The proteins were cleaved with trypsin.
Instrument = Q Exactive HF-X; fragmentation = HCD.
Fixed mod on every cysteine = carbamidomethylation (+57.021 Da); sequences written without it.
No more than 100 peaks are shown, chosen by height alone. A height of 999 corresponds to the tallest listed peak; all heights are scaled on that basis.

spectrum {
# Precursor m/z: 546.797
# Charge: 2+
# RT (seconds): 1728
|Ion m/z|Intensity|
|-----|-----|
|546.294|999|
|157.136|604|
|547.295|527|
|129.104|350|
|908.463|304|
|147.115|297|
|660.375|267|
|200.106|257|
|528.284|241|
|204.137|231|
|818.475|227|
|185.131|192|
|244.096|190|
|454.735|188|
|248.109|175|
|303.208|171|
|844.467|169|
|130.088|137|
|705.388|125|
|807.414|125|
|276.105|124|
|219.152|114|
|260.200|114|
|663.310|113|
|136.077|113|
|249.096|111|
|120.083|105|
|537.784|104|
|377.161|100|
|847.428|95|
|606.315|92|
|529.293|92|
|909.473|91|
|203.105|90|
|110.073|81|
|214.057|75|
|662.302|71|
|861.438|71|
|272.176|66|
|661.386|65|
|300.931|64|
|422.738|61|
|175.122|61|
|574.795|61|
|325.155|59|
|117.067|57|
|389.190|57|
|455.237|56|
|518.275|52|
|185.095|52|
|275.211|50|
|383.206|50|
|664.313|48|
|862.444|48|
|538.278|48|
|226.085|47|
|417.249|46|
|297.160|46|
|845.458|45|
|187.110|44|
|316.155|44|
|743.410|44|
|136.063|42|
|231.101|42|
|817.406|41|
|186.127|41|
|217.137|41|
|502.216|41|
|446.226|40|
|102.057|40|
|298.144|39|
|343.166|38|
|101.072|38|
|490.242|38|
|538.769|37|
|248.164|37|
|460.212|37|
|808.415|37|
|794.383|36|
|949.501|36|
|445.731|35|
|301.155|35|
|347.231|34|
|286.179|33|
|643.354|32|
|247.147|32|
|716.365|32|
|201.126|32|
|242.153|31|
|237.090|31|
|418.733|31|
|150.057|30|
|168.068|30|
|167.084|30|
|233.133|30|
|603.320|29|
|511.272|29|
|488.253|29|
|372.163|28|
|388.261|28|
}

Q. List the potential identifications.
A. AITM(+15.99)NGTQLK
Confidence: confident, 99%

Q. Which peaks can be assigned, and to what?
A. 147.115 [y1], 260.200 [y2], 388.261 [y3], 660.375 [y6], 807.414 [y7], 908.463 [y8], 454.735 [y8++], 185.131 [b2], 286.179 [b3], 129.104 [y1-H2O], 130.088 [y1-NH3], 643.354 [y6-NH3], 743.410 [y7-CH4SO], 844.467 [y8-CH4SO], 422.738 [y8-CH4SO++], 445.731 [y8-H2O++], 446.226 [y8-NH3++], 157.136 [a2], 538.278 [p-NH3++], 101.072 [immonium Q], 455.237 [y8++ isotope], 808.415 [y7 isotope], 909.473 [y8 isotope]

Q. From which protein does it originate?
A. Gfo/Idh/MocA family oxidoreductase (MX635_03540, A0AAW8RAC1, Carnobacterium divergens), residues 96 to 105 (other genes whose proteins hold it: 1).

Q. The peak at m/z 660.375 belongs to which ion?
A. The ion observed at m/z 660.375 is y6. It represents the last 6 residues (NGTQLK), charge 1+.

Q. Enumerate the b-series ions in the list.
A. b2 and b3.

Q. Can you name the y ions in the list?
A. y1, y2, y3, y6, y7 and y8.